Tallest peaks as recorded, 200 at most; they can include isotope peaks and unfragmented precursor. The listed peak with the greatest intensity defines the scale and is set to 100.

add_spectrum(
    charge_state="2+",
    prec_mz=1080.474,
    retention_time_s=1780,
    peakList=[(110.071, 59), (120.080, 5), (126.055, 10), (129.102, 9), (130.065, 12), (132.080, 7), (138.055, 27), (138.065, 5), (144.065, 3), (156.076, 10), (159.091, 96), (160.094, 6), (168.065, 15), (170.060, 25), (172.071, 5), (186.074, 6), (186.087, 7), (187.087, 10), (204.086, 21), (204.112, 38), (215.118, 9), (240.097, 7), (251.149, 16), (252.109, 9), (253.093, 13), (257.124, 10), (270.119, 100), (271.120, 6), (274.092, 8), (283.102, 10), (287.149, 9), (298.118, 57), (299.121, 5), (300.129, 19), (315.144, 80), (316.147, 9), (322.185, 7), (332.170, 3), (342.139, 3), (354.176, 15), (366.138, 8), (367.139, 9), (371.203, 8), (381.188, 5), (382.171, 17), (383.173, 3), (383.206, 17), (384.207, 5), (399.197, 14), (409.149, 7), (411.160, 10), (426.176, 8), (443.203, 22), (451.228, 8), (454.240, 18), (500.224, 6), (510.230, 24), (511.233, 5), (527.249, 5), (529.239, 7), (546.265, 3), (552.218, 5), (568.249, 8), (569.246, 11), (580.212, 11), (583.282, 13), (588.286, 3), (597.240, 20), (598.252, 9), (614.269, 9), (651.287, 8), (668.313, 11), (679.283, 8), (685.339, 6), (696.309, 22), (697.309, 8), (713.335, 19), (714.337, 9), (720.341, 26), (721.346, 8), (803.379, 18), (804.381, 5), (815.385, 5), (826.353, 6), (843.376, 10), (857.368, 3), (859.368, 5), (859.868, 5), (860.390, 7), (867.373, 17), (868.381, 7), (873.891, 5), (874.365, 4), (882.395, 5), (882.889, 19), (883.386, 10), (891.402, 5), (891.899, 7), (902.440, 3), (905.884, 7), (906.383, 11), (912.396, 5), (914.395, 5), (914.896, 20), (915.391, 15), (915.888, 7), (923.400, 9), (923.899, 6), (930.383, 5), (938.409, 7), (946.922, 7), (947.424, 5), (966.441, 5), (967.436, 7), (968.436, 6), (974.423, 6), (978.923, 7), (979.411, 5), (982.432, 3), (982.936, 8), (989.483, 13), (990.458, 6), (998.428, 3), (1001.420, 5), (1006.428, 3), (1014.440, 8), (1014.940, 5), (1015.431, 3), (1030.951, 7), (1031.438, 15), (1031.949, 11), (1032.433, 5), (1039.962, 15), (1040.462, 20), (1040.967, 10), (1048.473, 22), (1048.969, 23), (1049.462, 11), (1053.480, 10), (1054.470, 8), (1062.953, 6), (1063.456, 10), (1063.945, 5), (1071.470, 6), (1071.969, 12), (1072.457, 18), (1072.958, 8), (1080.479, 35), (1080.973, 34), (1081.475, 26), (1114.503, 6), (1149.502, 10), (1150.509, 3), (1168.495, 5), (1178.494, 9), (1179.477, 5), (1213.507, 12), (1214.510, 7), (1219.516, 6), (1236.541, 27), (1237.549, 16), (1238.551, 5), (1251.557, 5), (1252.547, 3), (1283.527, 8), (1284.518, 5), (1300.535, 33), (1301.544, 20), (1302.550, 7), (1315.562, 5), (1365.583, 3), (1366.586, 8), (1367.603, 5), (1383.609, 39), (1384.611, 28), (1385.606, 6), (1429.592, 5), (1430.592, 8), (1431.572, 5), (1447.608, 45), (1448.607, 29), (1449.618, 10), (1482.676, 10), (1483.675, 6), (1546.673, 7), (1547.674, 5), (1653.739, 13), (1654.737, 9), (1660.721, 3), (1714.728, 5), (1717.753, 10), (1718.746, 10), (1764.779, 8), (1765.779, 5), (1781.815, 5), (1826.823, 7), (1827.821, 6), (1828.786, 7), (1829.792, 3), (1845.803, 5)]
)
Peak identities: imm. H (110.07), imm. F (120.08), imm. W (159.09), imm. W isotope (160.09), int. GN (172.07), int. QG (186.09), int. LH (251.15), y2-H2O (252.11), y2-NH3 (253.09), int. QQ (257.12), y2 (270.12), y2 isotope (271.12), a2 (287.15), b2-NH3 (298.12), b2-NH3 isotope (299.12), int. QGN (300.13), b2 (315.14), b2 isotope (316.15), int. ALH (322.19), y3 (383.21), y3 isotope (384.21), int. QGNV (399.20), b3-NH3 (426.18), b3 (443.20), int. HEAL (451.23), y4 (454.24), b4 (500.22), y5 (583.28), b5-NH3 (597.24), y10-H2O^2+ (598.25), b5 (614.27), a6 (685.34), b6-NH3 (696.31), b6-NH3 isotope (697.31), b6 (713.34), b6 isotope (714.34), y6 (720.34), y6 isotope (721.35), y7-CH4SO (803.38), y7-CH4SO isotope (804.38), b7-NH3 (843.38), y15^2+ (859.37), y15^2+ isotope (859.87), y7 (867.37), y7 isotope (868.38), y16-CH4SO^2+ (891.40), y16-CH4SO^2+ isotope (891.90), y8-CH4SO (902.44), y16-H2O^2+ (914.40), y16-NH3^2+ (914.90), y16-NH3^2+ isotope (915.39), y16-NH3^2+ 2nd isotope (915.89), y16^2+ (923.40), y16^2+ isotope (923.90), y8 (966.44), y17-NH3^2+ (978.92), y9-CH4SO (989.48), b17^2+ (1014.44), b17^2+ isotope (1014.94), p-CH4SO^2+ (1048.47), p-CH4SO^2+ isotope (1048.97), p-CH4SO^2+ 2nd isotope (1049.46), y9 (1053.48), p-H2O^2+ (1071.47), p-H2O^2+ isotope (1071.97), y10-CH4SO (1149.50), y10-CH4SO isotope (1150.51), y10 (1213.51), y10 isotope (1214.51), y11-CH4SO (1236.54), y11-CH4SO isotope (1237.55), y11-CH4SO 2nd isotope (1238.55), y11 (1300.54), y11 isotope (1301.54), y11 2nd isotope (1302.55), y12-CH4SO (1383.61), y12-CH4SO isotope (1384.61), y12-CH4SO 2nd isotope (1385.61), y12-H2O (1429.59), y12-NH3 (1430.59), y12 (1447.61), y12 isotope (1448.61), y12 2nd isotope (1449.62), y13-CH4SO (1482.68), y13-CH4SO isotope (1483.68), y13 (1546.67), y13 isotope (1547.67), y15-CH4SO (1653.74), y15-CH4SO isotope (1654.74), y14 (1660.72), y15 (1717.75), y15 isotope (1718.75), b16-CH4SO (1826.82), b16-CH4SO isotope (1827.82), y16-NH3 (1828.79), y16-NH3 isotope (1829.79), y16 (1845.80)
Proposed peptide: WQQGNVFSC[Carbamidomethyl]SVM[Oxidation]HEALHN, 99%
PTMs: carbamidomethylation on C9 and oxidation on M12
Molecular formula: C92H134N28O29S2
Theoretical neutral mass: 2158.9313 Da
Order taken from the database: W1-Q2

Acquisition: The material is from Homo sapiens. Sample conditions: material: urine; clinical group: healthy; extract: protein fraction (ultrafiltration retentate, digested); fraction: fraction 6; method: LC-MS/MS, Q Exactive. For these spectra the fragmentation method was HCD.